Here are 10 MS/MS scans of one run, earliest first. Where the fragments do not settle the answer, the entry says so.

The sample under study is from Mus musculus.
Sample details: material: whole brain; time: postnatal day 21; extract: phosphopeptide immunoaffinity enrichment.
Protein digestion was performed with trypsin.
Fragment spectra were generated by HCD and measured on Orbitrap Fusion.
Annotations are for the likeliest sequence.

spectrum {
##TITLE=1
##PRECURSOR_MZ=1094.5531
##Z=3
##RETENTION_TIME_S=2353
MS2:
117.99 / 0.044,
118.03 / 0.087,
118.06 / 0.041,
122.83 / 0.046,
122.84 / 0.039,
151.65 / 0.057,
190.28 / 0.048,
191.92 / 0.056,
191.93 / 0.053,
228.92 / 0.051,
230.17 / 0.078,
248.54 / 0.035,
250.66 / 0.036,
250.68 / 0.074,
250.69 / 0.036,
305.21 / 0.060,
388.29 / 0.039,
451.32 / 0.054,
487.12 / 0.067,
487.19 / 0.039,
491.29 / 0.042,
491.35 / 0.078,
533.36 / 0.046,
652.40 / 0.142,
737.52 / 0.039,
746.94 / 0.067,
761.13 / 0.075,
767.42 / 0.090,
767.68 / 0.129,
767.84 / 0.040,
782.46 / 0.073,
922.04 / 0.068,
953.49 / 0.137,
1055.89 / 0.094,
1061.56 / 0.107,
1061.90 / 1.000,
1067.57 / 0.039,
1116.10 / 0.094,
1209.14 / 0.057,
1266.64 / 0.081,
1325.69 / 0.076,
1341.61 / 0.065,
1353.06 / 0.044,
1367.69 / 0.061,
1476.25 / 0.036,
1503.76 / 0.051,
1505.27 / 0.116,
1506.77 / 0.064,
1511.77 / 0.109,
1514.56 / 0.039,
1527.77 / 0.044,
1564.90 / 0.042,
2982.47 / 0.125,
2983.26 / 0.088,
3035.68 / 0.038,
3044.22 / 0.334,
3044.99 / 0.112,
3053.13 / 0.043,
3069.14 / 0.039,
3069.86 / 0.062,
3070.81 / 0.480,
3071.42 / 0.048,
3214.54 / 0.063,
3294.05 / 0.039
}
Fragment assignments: 451.32 y1, 652.40 y3, 767.42 y4, 953.49 y6, 1341.61 y10, 737.52 b1, 533.36 b4^2+, 746.94 b8^2+, 782.46 b9^2+, 922.04 b12-98^2+, 1116.10 b16-98^2+, 1209.14 b18-98^2+, 1266.64 b19-98^2+, 1061.90 precursor-98^3+, 305.21 intact tag
Sequence: (tmtpro)-K(tmtpro)TARPNSEAPLS(ph)GSEDADDSNK(tmtpro) (fairly confident)
Neutral mass: 3280.637 Da

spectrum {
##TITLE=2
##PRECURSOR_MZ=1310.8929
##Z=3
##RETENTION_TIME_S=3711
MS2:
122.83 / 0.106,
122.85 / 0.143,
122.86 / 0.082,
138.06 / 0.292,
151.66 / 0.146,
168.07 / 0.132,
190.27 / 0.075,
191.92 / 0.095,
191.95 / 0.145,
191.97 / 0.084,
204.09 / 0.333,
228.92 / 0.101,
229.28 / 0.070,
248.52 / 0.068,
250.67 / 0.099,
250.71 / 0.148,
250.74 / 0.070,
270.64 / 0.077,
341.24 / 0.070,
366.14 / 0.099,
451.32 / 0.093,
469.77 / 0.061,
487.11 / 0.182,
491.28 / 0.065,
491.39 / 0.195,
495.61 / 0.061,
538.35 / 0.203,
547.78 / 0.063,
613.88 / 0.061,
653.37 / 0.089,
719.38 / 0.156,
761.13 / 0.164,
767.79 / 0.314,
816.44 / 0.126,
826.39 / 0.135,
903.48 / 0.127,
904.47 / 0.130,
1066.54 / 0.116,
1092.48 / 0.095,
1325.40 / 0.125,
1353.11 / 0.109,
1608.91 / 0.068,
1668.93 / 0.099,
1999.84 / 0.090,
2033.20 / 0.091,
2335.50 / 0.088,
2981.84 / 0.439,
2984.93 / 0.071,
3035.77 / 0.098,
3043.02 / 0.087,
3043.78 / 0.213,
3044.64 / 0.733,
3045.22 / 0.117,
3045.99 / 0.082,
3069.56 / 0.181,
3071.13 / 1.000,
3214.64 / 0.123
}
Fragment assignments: 451.32 y1, 538.35 y2, 653.37 y3, 816.44 y4, 903.48 y5, 1066.54 y6, 719.38 b4, 904.47 y5 isotope
Sequence: (tmtpro)-GYGHGQGSYSSYSNSYNS(ph)PGGGGGSDYSYDSK(tmtpro) (doubtful) or (tmtpro)-GYGHGQGS(ph)YSSYSNSYNSPGGGGGSDYSYDSK(tmtpro) (doubtful) or (tmtpro)-GYGHGQGSYS(ph)SYSNSYNSPGGGGGSDYSYDSK(tmtpro) (doubtful) or (tmtpro)-GYGHGQGSYSSYSNSYNSPGGGGGS(ph)DYSYDSK(tmtpro) (doubtful)
The site of the modification is ambiguous.
Neutral mass: 3929.657 Da

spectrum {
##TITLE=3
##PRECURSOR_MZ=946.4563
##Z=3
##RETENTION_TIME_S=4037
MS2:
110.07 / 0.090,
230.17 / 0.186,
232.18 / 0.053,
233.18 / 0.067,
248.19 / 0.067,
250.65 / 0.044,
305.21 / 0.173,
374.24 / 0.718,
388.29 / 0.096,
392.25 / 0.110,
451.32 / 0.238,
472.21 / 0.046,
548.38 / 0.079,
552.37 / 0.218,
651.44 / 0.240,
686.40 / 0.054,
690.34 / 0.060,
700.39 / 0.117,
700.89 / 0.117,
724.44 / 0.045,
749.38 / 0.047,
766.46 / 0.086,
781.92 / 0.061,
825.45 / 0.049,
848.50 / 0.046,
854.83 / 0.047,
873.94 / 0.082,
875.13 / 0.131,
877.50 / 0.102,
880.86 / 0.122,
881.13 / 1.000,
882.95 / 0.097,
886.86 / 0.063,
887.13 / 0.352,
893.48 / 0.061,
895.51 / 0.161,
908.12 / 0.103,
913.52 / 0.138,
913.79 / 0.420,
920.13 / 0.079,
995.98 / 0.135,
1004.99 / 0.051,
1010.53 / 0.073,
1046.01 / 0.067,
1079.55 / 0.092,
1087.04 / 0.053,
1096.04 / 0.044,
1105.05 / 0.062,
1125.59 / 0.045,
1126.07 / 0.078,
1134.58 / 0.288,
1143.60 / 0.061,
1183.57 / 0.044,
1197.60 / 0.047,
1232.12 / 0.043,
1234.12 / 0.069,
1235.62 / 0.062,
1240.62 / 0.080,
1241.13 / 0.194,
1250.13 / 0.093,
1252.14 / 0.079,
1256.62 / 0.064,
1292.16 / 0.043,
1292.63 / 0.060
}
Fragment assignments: 451.32 y1, 552.37 y2, 651.44 y3, 766.46 y4, 895.51 y5, 1010.53 y6, 1183.57 y18^2+, 472.21 b1, 749.38 b11^2+, 877.50 y5-18, 1079.55 y7-98, 690.34 y9-98^2+, 1134.58 y18-98^2+, 724.44 b4-98, 700.39 b11-98^2+, 781.92 b12-98^2+, 913.79 precursor-98^3+, 110.07 imm. H, 305.21 intact tag, 700.89 b11-98^2+ isotope
Sequence: (tmtpro)-S(ph)PPRPSPGSLHYS(ph)DEDVTK(tmtpro) (confident)
Neutral mass: 2836.347 Da

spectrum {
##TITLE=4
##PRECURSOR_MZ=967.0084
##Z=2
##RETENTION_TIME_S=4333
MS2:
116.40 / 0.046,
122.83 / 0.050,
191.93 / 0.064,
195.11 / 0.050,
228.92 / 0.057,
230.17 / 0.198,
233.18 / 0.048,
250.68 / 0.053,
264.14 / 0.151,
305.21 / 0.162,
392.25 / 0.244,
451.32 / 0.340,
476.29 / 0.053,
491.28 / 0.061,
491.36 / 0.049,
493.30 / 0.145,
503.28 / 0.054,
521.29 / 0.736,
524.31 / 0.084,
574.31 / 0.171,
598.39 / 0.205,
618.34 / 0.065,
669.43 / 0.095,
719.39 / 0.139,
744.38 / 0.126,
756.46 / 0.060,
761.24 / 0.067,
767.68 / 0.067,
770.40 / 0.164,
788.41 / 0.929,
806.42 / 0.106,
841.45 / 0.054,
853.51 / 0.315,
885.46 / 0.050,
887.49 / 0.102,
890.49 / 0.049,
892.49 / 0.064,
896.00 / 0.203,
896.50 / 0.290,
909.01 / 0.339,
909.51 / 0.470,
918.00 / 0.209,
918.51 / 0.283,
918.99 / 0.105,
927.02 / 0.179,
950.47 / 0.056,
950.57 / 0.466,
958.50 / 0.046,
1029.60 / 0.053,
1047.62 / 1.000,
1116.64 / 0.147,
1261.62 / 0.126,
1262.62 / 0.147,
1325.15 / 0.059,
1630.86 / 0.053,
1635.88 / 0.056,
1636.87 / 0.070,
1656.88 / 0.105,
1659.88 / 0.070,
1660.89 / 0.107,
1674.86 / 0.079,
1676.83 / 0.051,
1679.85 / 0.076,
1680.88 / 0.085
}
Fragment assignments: 451.32 y1, 598.39 y2, 669.43 y3, 756.46 y4, 853.51 y5, 950.57 y6, 1047.62 y7, 524.31 y7^2+, 392.25 b1, 521.29 b2, 618.34 b3, 719.39 b4, 1029.60 y7-18, 1116.64 y8-98, 503.28 b2-18, 788.41 b5-98, 885.46 b6-98, 493.30 a2, 958.50 precursor-17^2+, 195.11 internal PP, 305.21 intact tag
Sequence: (tmtpro)-SEPTS(ph)PPPSAFK(tmtpro) (confident)
Neutral mass: 1932.002 Da

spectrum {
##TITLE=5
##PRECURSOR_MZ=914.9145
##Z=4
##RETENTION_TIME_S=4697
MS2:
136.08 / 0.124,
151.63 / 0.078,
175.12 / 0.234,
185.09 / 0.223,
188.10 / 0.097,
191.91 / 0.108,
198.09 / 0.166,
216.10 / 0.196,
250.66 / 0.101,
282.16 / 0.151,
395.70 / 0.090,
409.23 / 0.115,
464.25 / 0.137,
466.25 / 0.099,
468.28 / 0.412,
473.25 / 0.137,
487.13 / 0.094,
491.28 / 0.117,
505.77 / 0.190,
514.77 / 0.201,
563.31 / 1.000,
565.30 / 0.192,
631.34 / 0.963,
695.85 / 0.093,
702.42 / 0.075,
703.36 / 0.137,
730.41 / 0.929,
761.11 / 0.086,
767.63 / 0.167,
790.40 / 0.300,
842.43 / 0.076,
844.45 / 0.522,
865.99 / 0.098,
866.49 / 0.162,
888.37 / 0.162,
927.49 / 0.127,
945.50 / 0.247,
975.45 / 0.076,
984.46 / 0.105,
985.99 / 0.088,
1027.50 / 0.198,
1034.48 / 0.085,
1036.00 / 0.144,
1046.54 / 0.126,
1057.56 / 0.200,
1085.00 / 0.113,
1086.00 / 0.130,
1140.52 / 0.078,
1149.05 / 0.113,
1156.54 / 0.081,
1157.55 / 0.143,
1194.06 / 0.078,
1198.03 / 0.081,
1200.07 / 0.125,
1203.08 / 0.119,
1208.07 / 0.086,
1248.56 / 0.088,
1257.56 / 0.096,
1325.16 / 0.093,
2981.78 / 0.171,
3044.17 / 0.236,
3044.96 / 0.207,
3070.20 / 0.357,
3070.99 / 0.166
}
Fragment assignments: 175.12 y1, 409.23 y3, 466.25 y4, 563.31 y5, 282.16 y5^2+, 888.37 y8, 468.28 b1, 631.34 b2, 730.41 b3, 844.45 b4, 945.50 b5, 1046.54 b6, 703.36 y7-98, 790.40 y8-98, 395.70 y8-98^2+, 1057.56 y11-98, 1034.48 y19-98^2+, 1085.00 y20-98^2+, 927.49 b5-18, 702.42 a3, 185.09 internal PS, 188.10 internal NT-28, 198.09 internal NT-18, 216.10 internal NT, 136.08 imm. Y
Sequence: (tmtpro)-YYVNTTTNETTWERPSSS(ph)PGISAS(ph)PGPHR (tentative) or (tmtpro)-YYVNTTTNETTWERPSS(ph)SPGISAS(ph)PGPHR (doubtful) or (tmtpro)-YYVNTTTNETTWERPS(ph)SSPGISAS(ph)PGPHR (doubtful) or (tmtpro)-YYVNTTTNETT(ph)WERPSSSPGISAS(ph)PGPHR (doubtful)
The site of the modification is ambiguous.
Neutral mass: 3655.629 Da

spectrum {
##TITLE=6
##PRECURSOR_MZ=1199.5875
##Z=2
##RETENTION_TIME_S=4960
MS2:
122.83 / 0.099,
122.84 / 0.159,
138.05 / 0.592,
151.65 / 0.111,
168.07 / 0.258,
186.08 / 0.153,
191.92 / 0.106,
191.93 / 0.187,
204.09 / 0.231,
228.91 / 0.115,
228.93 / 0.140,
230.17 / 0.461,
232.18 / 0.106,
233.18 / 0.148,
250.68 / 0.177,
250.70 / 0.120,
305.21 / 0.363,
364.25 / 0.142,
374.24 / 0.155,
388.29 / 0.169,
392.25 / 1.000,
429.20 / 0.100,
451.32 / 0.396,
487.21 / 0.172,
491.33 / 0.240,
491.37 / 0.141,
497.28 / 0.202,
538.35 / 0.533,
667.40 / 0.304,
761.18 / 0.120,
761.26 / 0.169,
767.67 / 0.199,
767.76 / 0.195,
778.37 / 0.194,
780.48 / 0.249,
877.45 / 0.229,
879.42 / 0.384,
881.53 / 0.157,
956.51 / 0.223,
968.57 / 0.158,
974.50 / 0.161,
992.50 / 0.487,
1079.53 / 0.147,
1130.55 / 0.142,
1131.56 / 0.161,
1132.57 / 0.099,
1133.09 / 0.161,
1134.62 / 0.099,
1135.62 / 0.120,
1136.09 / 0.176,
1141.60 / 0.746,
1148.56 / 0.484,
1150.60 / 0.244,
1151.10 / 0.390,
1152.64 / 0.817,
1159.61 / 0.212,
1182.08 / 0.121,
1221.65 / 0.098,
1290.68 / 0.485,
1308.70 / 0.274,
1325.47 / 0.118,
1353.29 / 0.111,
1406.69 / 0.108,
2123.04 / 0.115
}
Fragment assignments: 451.32 y1, 538.35 y2, 667.40 y3, 780.48 y4, 881.53 y5, 968.57 y6, 1152.64 y8, 1406.69 y10, 392.25 b1, 778.37 b4, 879.42 b5, 992.50 b6, 1079.53 b7, 1134.62 y8-18, 1135.62 y8-17, 1221.65 y9-98, 1308.70 y10-98, 974.50 b6-18, 1148.56 b8-98, 364.25 a1, 1150.60 precursor-98^2+, 305.21 intact tag, 1151.10 precursor-98^2+ isotope
Sequence: (tmtpro)-SPC(cam)ETISS(ph)PSSTLESK(tmtpro) (confident)
Neutral mass: 2397.160 Da

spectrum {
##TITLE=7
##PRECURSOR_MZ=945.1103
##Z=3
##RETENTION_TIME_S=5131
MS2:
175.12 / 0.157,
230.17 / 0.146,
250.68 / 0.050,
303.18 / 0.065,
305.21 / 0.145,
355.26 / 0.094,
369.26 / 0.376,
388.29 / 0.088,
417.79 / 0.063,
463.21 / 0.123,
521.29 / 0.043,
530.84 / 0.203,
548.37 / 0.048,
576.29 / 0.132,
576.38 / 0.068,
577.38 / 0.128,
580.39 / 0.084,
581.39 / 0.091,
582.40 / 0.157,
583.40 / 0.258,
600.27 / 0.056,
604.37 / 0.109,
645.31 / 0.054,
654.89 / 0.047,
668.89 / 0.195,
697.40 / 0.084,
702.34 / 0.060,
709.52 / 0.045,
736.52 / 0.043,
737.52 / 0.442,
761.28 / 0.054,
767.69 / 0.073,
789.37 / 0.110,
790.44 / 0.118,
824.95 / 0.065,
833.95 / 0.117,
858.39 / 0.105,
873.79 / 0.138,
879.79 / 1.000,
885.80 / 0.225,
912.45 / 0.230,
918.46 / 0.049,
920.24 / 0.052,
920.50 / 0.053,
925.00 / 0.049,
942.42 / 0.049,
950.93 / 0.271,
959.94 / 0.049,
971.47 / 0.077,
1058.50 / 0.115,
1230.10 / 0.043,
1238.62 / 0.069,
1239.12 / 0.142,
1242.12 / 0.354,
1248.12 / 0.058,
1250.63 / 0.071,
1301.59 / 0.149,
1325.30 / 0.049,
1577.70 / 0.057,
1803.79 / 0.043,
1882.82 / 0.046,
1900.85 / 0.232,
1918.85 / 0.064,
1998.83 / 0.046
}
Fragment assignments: 175.12 y1, 303.18 y2, 463.21 y3, 576.29 y4, 737.52 b1, 369.26 b1^2+, 417.79 b2^2+, 530.84 b4^2+, 604.37 b5^2+, 668.89 b6^2+, 697.40 b7^2+, 790.44 b9^2+, 833.95 b10^2+, 645.31 y5-98, 702.34 y6-98, 789.37 y7-98, 1998.83 y18-98, 824.95 b10-18^2+, 925.00 b12-98^2+, 709.52 a1, 912.45 precursor-98^3+, 600.27 internal PPEFE, 305.21 intact tag
Sequence: (tmtpro)-K(tmtpro)PPEFEGGESLS(ph)SGS(ph)LC(cam)QR (leaning) or (tmtpro)-K(tmtpro)PPEFEGGES(ph)LSSGS(ph)LC(cam)QR (doubtful)
The site of the modification is ambiguous.
Neutral mass: 2832.309 Da

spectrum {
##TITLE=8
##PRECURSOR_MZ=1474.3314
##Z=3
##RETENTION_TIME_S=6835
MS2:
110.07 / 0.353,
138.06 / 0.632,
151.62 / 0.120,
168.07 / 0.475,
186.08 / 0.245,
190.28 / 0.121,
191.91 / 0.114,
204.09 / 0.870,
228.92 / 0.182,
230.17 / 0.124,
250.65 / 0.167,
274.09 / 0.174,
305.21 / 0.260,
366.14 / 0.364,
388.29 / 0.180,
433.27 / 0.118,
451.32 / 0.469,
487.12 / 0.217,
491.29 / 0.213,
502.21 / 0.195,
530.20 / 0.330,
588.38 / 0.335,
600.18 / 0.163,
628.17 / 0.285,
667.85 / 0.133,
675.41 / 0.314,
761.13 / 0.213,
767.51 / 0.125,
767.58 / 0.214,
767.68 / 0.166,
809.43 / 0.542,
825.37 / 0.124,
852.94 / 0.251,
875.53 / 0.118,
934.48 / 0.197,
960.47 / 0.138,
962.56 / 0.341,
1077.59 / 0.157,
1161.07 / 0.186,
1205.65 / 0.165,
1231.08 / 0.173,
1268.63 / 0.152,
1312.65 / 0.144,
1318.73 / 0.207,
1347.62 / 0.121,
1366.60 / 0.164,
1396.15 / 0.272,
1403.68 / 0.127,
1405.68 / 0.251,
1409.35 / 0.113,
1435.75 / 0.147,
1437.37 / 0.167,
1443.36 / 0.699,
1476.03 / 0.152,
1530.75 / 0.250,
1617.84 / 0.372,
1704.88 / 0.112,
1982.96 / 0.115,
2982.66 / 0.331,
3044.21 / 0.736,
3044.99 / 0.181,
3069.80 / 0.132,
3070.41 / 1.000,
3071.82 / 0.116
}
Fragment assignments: 451.32 y1, 825.37 b5, 305.21 intact tag
Sequence: (tmtpro)-SC(cam)SGEVT(ph)MLC(cam)SAGAGDK(tmtpro)PEEDPVSSEES(ph)TGFK(tmtpro) (doubtful) or (tmtpro)-SC(cam)SGEVT(ph)MLC(cam)SAGAGDK(tmtpro)PEEDPVSSEEST(ph)GFK(tmtpro) (doubtful) or (tmtpro)-SC(cam)SGEVT(ph)MLC(cam)SAGAGDK(tmtpro)PEEDPVSS(ph)EESTGFK(tmtpro) (doubtful)
The site of the modification is ambiguous.
Neutral mass: 4419.972 Da

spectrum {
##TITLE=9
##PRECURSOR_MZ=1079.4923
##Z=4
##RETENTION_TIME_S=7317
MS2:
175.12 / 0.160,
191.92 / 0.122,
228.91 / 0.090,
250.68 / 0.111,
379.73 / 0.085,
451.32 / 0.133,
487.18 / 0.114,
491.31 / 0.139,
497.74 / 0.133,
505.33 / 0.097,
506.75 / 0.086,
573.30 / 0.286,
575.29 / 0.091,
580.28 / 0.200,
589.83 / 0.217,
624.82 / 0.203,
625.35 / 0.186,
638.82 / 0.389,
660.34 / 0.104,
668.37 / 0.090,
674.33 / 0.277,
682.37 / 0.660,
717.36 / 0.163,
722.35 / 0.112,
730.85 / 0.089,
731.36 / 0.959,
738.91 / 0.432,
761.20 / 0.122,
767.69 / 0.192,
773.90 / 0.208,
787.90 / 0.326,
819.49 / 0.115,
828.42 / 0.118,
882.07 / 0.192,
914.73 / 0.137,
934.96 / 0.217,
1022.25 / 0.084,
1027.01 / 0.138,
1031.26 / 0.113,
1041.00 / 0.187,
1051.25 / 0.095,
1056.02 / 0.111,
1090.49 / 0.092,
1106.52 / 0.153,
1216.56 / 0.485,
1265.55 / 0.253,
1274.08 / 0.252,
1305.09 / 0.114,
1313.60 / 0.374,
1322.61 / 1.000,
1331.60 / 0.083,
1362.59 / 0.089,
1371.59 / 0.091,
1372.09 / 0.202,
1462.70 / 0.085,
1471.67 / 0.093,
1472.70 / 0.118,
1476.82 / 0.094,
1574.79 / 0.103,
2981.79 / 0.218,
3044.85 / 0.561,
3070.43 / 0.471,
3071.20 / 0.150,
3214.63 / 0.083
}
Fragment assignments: 175.12 y1, 573.30 y5, 660.34 y6, 731.36 y7, 828.42 y8, 1265.55 y23^2+, 638.82 b8^2+, 674.33 b9^2+, 1574.79 b11, 787.90 b11^2+, 1471.67 y15-98, 934.96 y18-98^2+, 1041.00 y20-98^2+, 1106.52 y21-98^2+, 1216.56 y23-98^2+, 1362.59 y25-17^2+, 379.73 b4-98^2+, 506.75 b6-18^2+, 580.28 b7-18^2+, 589.83 b8-98^2+, 625.35 b9-98^2+, 682.37 b10-98^2+, 722.35 b10-18^2+, 1476.82 b11-98, 738.91 b11-98^2+
Sequence: (tmtpro)-RLS(ph)DSSFVANLPNGYMPDLQRPESSSSS(ph)PASPATER (tentative) or (tmtpro)-RLS(ph)DSSFVANLPNGYMPDLQRPESS(ph)SSSPASPATER (doubtful) or (tmtpro)-RLS(ph)DSSFVANLPNGYMPDLQRPESSSS(ph)SPASPATER (doubtful) or (tmtpro)-RLS(ph)DSSFVANLPNGYMPDLQRPES(ph)SSSSPASPATER (doubtful)
The site of the modification is ambiguous.
Neutral mass: 4313.940 Da

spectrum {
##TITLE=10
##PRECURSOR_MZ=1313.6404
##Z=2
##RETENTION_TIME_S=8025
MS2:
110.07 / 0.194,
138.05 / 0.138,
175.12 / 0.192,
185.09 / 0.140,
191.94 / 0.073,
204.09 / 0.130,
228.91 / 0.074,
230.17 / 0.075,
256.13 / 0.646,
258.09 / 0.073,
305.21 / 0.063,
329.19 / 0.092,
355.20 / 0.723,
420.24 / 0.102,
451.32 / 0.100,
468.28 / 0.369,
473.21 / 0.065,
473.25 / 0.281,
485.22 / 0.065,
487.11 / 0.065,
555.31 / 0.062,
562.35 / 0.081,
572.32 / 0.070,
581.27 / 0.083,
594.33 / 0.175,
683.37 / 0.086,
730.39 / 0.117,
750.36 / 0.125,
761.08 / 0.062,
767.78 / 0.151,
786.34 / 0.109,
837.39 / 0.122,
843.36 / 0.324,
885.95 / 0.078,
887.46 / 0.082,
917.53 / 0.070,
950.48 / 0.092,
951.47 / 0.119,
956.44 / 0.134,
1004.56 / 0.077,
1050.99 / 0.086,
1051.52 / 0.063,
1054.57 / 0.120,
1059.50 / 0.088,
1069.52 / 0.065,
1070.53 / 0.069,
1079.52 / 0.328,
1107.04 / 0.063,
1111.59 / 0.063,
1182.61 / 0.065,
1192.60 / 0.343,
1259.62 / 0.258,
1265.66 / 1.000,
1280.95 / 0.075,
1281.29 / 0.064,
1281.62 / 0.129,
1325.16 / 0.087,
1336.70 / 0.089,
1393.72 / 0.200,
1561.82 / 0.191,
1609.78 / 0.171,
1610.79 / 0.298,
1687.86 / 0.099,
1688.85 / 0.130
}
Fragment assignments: 175.12 y1, 329.19 y3, 473.25 y5, 572.32 y6, 730.39 y8, 1054.57 y12, 1111.59 y13, 1265.66 y15, 1336.70 y16, 1393.72 y17, 1561.82 y19, 185.09 b2, 256.13 b3, 355.20 b4, 468.28 b5, 555.31 b6, 683.37 b8, 1687.86 y21-98, 594.33 b7-18, 1192.60 b15-98
Sequence: (ac)-AAAVLSGASAGS(ph)PAGAPGGPGGLSAVGSGPR (fairly confident) or (ac)-AAAVLSGAS(ph)AGSPAGAPGGPGGLSAVGSGPR (doubtful)
The site of the modification is ambiguous.
Neutral mass: 2625.266 Da